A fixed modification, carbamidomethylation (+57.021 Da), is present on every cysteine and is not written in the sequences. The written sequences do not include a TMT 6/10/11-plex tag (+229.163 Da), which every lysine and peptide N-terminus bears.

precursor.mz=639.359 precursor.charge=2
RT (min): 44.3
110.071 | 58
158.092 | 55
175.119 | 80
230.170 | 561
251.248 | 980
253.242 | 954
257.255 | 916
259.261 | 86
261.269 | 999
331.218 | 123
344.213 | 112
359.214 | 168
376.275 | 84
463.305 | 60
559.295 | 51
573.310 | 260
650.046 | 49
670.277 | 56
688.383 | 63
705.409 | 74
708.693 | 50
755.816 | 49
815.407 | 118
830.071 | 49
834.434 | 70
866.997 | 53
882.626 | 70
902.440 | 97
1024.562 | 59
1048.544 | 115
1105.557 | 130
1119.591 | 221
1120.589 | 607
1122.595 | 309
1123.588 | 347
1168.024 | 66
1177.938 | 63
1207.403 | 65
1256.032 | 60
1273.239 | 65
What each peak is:
376.275 y1
463.305 y2
705.409 y4
359.214 b1
573.310 b3
815.407 b5
902.440 b6
688.383 y4-NH3
331.218 a1
230.170 tag ion
Best match: EVDQNSK
Confidence in the match: 85%
Could also be: something unlisted (prob. 15%)
Elemental formula: C48[13C]8H94N12[15N]2O19
Calculated mass: 1276.7029 Da
Matched intensity: 19%
Neutral mass: 1276.703 Da

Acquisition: Sample source (organism): Mytilus galloprovincialis. Conditions of this sample: run type: fraction series; material: gills; mixed conditions: control, solvent control (acetone) and TDCPP 10 µg/L at 7 and 28 days; extract: high pH reversed-phase peptide fraction; fraction: fraction 1. Protease for the digest: trypsin. Spectrometer: LTQ Orbitrap Elite.